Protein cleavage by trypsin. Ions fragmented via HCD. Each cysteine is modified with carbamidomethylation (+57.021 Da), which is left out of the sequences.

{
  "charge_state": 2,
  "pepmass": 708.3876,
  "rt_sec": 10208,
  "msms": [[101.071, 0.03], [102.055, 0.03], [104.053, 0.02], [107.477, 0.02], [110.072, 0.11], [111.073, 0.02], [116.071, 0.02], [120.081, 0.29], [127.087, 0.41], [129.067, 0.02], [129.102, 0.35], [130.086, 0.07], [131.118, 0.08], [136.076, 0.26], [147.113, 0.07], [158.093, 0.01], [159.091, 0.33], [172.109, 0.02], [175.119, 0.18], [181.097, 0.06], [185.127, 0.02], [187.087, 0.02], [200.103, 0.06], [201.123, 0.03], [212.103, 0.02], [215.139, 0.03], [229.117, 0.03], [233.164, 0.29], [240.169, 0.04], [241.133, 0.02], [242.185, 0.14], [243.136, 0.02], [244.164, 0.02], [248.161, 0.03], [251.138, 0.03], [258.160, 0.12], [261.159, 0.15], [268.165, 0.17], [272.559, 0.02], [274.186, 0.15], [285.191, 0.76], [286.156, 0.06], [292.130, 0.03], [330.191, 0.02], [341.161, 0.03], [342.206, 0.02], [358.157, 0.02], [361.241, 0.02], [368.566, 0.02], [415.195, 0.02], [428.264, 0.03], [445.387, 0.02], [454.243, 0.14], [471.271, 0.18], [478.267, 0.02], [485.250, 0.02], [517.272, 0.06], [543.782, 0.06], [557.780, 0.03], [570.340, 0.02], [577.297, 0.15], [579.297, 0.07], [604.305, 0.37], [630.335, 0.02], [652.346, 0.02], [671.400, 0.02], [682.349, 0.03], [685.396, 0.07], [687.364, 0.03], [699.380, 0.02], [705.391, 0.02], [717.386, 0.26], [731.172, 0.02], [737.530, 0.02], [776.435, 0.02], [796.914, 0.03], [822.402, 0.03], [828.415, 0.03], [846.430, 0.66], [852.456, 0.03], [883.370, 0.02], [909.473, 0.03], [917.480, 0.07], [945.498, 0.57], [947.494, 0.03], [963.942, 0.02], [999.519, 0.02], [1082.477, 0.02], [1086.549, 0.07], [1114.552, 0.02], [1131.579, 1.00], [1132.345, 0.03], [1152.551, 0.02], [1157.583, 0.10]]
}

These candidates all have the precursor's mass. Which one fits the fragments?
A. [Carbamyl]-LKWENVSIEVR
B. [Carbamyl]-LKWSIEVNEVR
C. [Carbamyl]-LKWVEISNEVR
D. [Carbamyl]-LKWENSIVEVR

C; [Carbamyl]-LKWVEISNEVR. How many b and y ions does each candidate match? 7 for A, 9 for B, 13 for C and 7 for D.

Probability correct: 99%
What each peak is: [(102.06, "imm. E"), (129.10, "a1"), (158.09, "y1-17"), (159.09, "imm. W"), (175.12, "y1"), (201.12, "int. IS"), (215.14, "int. EI-28"), (229.12, "int. VE"), (243.14, "int. EI"), (258.16, "int. WV-28"), (268.17, "b2-17"), (274.19, "y2"), (285.19, "b2"), (286.16, "int. WV"), (415.20, "int. WVE"), (454.24, "b3-17"), (471.27, "b3"), (517.27, "y4"), (557.78, "y9-17^2"), (570.34, "b4"), (604.31, "y5"), (630.34, "y10^2"), (682.35, "b5-17"), (699.38, "b5"), (717.39, "y6"), (828.42, "y7-18"), (846.43, "y7"), (945.50, "y8"), (1114.55, "y9-17"), (1131.58, "y9")]